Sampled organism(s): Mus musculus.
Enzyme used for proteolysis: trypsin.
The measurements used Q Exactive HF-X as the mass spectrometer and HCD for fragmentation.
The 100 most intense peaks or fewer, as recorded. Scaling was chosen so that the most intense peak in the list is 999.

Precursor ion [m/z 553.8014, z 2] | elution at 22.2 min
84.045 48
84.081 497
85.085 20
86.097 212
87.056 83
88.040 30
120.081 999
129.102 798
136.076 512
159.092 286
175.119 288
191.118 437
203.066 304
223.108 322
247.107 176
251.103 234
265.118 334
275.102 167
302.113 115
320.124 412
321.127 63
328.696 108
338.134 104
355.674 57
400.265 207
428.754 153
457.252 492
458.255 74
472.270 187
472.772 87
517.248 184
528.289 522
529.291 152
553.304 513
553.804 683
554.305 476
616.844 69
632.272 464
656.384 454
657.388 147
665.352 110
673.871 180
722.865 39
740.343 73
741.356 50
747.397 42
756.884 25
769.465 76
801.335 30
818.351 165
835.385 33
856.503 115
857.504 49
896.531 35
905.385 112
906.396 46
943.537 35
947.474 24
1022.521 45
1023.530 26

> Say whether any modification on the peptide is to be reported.
No, none to report.

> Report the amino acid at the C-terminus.
Arginine, i.e. R.

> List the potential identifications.
YSSIKAPANR (very strong, 99%)

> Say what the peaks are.
175.119 [y1], 457.252 [y4], 528.289 [y5], 656.384 [y6], 328.696 [y6(2+)], 769.465 [y7], 856.503 [y8], 428.754 [y8(2+)], 943.537 [y9], 472.270 [y9(2+)], 251.103 [b2], 338.134 [b3], 747.397 [b7], 320.124 [b3-H2O], 223.108 [a2], 553.804 [parent(2+)], 84.081 [immonium K-NH3], 86.097 [immonium L/I], 87.056 [immonium N], 136.076 [immonium Y], 85.085 [immonium K-NH3 M+1], 321.127 [b3-H2O M+1], 458.255 [y4 M+1], 472.772 [y9(2+) M+1], 529.291 [y5 M+1], 554.305 [parent(2+) M+1], 657.388 [y6 M+1], 857.504 [y8 M+1]
Likely co-fragmented peptide: SDSWDNNNR [z=2] - 203.066 [b2], 517.248 [y4], 632.272 [y5], 818.351 [y6], 905.385 [y7]